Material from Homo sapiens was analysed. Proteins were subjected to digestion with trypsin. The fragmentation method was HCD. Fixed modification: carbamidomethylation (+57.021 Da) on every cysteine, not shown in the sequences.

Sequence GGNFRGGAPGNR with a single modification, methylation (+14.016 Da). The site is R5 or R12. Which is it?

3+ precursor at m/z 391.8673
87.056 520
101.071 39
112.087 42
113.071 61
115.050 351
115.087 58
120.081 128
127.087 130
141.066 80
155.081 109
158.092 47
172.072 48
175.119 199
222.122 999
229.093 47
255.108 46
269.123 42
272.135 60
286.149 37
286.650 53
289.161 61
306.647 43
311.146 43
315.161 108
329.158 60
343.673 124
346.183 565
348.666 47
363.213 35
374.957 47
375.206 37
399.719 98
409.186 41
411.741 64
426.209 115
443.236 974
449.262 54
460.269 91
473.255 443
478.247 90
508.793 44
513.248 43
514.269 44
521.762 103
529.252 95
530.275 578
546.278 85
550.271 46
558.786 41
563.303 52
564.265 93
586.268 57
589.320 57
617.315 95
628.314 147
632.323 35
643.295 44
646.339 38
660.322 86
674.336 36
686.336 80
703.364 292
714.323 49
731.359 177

It is R5, and not R12, that fits y4^2+ at 222.122, y3 at 346.183 and y4 at 443.236. The location is R5: GGNFR[Methyl]GGAPGNR.

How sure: 0.99
Assigned peaks: 175.119 is y1, 289.161 is y2, 346.183 is y3, 443.236 is y4, 222.122 is y4^2+, 514.269 is y5, 286.149 is y6^2+, 628.314 is y7, 399.719 is y8^2+, 473.255 is y9^2+, 530.275 is y10^2+, 558.786 is y11^2+, 115.050 is b2, 229.093 is b3, 546.278 is b5, 660.322 is b7, 731.359 is b8, 158.092 is y1-NH3, 272.135 is y2-NH3, 329.158 is y3-NH3, 426.209 is y4-NH3, 521.762 is y10-NH3^2+, 550.271 is y11-NH3^2+, 529.252 is b5-NH3, 586.268 is b6-NH3, 643.295 is b7-NH3, 87.056 is a2, 632.323 is a7, 703.364 is a8, 127.087 is internal-PG-CO, 155.081 is internal-PG, 172.072 is internal-GN, 269.123 is internal-PGN, 112.087 is immonium R-NH3, 120.081 is immonium F